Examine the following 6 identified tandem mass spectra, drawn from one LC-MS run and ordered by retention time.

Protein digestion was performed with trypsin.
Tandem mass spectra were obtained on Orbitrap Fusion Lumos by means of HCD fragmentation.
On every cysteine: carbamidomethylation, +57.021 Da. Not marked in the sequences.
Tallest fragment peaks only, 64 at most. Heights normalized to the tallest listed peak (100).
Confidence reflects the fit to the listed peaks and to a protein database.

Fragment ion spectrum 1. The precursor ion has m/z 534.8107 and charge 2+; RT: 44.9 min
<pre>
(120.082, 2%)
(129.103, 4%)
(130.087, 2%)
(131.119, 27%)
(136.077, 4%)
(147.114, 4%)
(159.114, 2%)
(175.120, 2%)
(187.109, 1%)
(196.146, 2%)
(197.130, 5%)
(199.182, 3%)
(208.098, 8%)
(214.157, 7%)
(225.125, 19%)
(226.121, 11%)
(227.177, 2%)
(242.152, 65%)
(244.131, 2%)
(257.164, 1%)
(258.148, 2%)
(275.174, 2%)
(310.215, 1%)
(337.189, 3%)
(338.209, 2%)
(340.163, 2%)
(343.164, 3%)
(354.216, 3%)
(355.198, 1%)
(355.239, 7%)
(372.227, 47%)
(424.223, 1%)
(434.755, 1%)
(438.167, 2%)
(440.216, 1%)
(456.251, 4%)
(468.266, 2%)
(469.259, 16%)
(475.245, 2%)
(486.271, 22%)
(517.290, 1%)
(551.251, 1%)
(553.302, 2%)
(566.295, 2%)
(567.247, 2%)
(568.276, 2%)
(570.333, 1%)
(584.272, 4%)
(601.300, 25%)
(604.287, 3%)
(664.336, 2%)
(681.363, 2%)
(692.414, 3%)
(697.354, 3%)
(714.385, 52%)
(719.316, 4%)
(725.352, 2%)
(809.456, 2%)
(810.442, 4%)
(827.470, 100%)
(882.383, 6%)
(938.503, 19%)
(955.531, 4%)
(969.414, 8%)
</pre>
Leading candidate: LQIIDNPQK
Estimated confidence: near certain
Next best: none close
Theoretical neutral mass: 1067.5975 Da
Precursor error: +8.7 ppm
Matched peaks:
y1	147.11
y2	275.17
y3	372.23
y4	486.27
y5	601.30
y6	714.39
y7	827.47
y8	955.53
b2	242.15
b3	355.24
y1-H2O	129.10
y1-NH3	130.09
y2-H2O	257.16
y2-NH3	258.15
y3-H2O	354.22
y3-NH3	355.20
y5-NH3	584.27
y6-NH3	697.35
y7-H2O	809.46
y7-NH3	810.44
y8-NH3	938.50
y8-H2O(2+)	469.26
b2-NH3	225.13
b3-NH3	338.21
a2	214.16
internal II-CO	199.18
internal PQ	226.12
internal II	227.18
internal NPQ	340.16
internal IDN	343.16
internal IDNP	440.22
internal IIDN	456.25
Probable second peptide in the scan: VSYDEWNR, charge 2, m/z 534.75; its peaks: y1 175.12, b2 187.11, y3 475.25, y4 604.29, y5 719.32, y6 882.38, y7 969.41

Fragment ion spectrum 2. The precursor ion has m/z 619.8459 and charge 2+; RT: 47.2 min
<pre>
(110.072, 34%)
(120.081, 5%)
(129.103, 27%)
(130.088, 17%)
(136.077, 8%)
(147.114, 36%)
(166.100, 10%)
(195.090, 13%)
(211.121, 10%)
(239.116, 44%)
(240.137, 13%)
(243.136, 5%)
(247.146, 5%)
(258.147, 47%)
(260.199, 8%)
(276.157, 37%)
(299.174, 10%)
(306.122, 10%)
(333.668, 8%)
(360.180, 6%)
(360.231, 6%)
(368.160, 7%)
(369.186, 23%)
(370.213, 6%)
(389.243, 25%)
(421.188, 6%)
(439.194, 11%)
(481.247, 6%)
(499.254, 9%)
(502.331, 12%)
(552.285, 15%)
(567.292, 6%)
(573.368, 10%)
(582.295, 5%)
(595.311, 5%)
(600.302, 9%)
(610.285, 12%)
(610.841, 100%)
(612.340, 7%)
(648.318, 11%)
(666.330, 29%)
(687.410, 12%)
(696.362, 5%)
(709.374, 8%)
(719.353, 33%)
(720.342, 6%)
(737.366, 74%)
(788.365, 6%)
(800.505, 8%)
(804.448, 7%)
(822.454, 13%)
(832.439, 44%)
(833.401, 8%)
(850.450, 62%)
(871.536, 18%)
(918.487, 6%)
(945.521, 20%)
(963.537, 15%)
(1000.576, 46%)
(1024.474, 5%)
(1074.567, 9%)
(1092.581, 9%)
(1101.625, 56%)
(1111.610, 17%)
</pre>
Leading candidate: HTEALNALIEK
Estimated confidence: near certain
Next best: none close
Theoretical neutral mass: 1237.6667 Da
Precursor error: +8.5 ppm
Matched peaks:
y1	147.11
y2	276.16
y3	389.24
y4	502.33
y5	573.37
y6	687.41
y8	871.54
y9	1000.58
y10	1101.63
b2	239.12
b3	368.16
b4	439.19
b5	552.29
b6	666.33
b6(2+)	333.67
b7	737.37
b7(2+)	369.19
b8	850.45
b9	963.54
b10	1092.58
y1-H2O	129.10
y1-NH3	130.09
y2-H2O	258.15
b4-H2O	421.19
b6-H2O	648.32
b7-H2O	719.35
b7-NH3	720.34
b7-H2O(2+)	360.18
b8-H2O	832.44
b9-H2O	945.52
b10-H2O	1074.57
a2	211.12
a7	709.37
a8	822.45
precursor-H2O(2+)	610.84
internal IE	243.14
internal ALN	299.17
internal ALNA	370.21
H immonium	110.07

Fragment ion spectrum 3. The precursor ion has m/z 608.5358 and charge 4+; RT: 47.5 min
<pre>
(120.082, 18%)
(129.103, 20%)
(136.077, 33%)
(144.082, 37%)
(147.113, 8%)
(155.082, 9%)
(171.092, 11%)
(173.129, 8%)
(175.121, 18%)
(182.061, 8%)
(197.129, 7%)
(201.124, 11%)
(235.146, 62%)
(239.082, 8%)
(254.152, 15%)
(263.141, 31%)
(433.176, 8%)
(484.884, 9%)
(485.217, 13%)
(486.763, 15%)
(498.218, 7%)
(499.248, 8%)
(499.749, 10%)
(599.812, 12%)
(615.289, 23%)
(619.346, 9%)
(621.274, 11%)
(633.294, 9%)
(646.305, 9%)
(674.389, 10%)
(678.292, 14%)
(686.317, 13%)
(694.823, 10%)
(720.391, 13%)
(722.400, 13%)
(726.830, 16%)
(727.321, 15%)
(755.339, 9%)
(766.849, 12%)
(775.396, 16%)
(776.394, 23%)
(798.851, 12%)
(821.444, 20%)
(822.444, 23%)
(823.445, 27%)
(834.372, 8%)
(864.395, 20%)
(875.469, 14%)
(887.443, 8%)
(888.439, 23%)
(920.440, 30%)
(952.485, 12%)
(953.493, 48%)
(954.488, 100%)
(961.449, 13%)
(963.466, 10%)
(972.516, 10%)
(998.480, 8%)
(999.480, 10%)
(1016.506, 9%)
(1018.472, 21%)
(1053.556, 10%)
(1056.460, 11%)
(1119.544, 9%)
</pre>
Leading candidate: ESFSSIIASGPNSSM(+15.99)PHAHTSDR
Estimated confidence: very likely
Next best: none close
Theoretical neutral mass: 2430.0870 Da
Precursor error: +11.1 ppm
Matched peaks:
y1	175.12
y5	615.29
y6	686.32
y8	920.44
y11(2+)	621.27
y12(2+)	678.29
y13(2+)	726.83
y13(3+)	484.88
y14(2+)	755.34
y15(2+)	798.85
y16(2+)	834.37
y13-CH4SO(2+)	694.82
y15-CH4SO(2+)	766.85
b4-H2O	433.18
b6-H2O	633.29
b17-H2O(2+)	864.40
F immonium	120.08
y13(3+) isotope	485.22

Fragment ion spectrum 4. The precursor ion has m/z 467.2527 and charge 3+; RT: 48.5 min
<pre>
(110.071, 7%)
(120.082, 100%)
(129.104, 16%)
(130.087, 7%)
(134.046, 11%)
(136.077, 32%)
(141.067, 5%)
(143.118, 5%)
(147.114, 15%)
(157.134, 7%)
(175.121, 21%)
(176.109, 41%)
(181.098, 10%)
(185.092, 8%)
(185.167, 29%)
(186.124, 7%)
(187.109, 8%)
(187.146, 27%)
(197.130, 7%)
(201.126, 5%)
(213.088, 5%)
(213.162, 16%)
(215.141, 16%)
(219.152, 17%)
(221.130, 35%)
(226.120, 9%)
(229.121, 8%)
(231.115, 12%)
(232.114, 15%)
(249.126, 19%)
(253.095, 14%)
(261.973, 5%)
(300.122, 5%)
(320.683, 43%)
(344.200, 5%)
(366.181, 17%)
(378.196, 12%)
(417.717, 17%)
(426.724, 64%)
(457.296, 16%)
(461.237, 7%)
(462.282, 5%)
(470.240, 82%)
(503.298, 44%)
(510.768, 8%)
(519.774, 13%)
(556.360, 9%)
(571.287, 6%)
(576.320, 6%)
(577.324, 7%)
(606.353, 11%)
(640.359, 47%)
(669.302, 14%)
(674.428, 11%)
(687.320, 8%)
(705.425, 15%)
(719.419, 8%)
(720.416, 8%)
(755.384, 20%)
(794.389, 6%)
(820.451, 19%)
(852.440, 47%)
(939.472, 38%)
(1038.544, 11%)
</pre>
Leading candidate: FTIVSPDHGGTIR
Estimated confidence: near certain
Next best: none close
Theoretical neutral mass: 1398.7256 Da
Precursor error: +7.6 ppm
Matched peaks:
y1	175.12
y5	503.30
y6	640.36
y6(2+)	320.68
y7	755.38
y7(2+)	378.20
y8	852.44
y8(2+)	426.72
y9	939.47
y9(2+)	470.24
y10	1038.54
y10(2+)	519.77
y11(2+)	576.32
b2	249.13
y3-H2O(2+)	186.12
y8-H2O(2+)	417.72
y9-H2O(2+)	461.24
y10-H2O(2+)	510.77
b2-H2O	231.12
b3-H2O	344.20
a2	221.13
internal SP	185.09
internal IV-CO	185.17
internal VS	187.11
internal TI-CO	187.15
internal TI-H2O	197.13
internal PD	213.09
internal IV	213.16
internal TI	215.14
internal DH	253.10
internal SPD	300.12
H immonium	110.07
F immonium	120.08

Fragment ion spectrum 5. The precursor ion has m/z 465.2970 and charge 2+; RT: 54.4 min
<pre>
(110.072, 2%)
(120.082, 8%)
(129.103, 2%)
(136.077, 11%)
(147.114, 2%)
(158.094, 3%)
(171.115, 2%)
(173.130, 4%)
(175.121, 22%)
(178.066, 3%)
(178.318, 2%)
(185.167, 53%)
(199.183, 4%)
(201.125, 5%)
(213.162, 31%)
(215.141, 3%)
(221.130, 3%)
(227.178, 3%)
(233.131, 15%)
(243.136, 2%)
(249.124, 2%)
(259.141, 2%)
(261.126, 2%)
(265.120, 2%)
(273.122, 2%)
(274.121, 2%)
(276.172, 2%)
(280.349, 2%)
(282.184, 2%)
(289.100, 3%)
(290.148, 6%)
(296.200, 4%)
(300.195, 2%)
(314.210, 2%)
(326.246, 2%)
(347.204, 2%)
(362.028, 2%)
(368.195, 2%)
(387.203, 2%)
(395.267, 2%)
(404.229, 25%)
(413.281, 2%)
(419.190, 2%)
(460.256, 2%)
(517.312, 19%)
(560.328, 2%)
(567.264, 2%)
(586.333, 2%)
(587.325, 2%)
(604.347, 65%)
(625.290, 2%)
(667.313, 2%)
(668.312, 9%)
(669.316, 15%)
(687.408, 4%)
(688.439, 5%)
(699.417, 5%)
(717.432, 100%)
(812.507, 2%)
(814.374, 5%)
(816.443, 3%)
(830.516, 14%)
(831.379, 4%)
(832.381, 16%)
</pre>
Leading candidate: VLLSLGATR
Estimated confidence: near certain
Next best: none close
Theoretical neutral mass: 928.5706 Da
Precursor error: +9.5 ppm
Matched peaks:
y1	175.12
y2	276.17
y3	347.20
y4	404.23
y5	517.31
y6	604.35
y7	717.43
y8	830.52
b2	213.16
b3	326.25
b4	413.28
y1-NH3	158.09
y2-NH3	259.14
y4-NH3	387.20
y6-H2O	586.33
y6-NH3	587.33
y7-H2O	699.42
y8-H2O	812.51
b4-H2O	395.27
a2	185.17
internal LG	171.12
internal LS-CO	173.13
internal LL-CO	199.18
internal LS	201.13
internal LL	227.18
internal LLS-H2O	296.20
internal LLS	314.21

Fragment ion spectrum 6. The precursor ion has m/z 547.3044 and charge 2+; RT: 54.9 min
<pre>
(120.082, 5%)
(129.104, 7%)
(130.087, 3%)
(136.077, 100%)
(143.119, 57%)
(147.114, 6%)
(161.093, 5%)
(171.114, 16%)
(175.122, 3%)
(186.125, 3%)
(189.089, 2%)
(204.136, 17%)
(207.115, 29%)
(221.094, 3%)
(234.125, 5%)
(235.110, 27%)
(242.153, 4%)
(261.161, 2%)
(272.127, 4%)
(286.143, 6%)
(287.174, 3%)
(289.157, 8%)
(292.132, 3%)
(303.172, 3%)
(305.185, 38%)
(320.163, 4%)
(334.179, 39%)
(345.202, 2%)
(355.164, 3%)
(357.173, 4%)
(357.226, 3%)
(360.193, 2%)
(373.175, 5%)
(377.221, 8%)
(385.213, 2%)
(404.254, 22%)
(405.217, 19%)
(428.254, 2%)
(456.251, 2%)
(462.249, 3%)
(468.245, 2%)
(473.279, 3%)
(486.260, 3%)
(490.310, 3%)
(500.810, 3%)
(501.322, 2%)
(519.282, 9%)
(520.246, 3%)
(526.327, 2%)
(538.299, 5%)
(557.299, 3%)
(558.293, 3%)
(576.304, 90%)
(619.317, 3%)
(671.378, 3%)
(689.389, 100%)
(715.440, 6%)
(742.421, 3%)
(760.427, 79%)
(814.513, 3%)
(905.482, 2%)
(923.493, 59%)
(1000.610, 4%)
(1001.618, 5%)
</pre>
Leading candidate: GIYALGDVTGK
Estimated confidence: near certain
Next best: none close
Theoretical neutral mass: 1092.5815 Da
Precursor error: +11.6 ppm
Matched peaks:
y1	147.11
y2	204.14
y3	305.19
y4	404.25
y5	519.28
y6	576.30
y7	689.39
y7(2+)	345.20
y8	760.43
y9	923.49
y9(2+)	462.25
b2	171.11
b3	334.18
b4	405.22
y1-H2O	129.10
y1-NH3	130.09
y2-H2O	186.13
y3-H2O	287.17
y6-H2O	558.29
y7-H2O	671.38
y8-H2O	742.42
y9-H2O	905.48
a2	143.12
a4	377.22
precursor-H2O(2+)	538.30
internal YA-CO	207.12
internal YA	235.11
internal ALG	242.15
internal GDV	272.13
internal LGD	286.14
internal GDVT	373.18
internal LGDV	385.21
Y immonium	136.08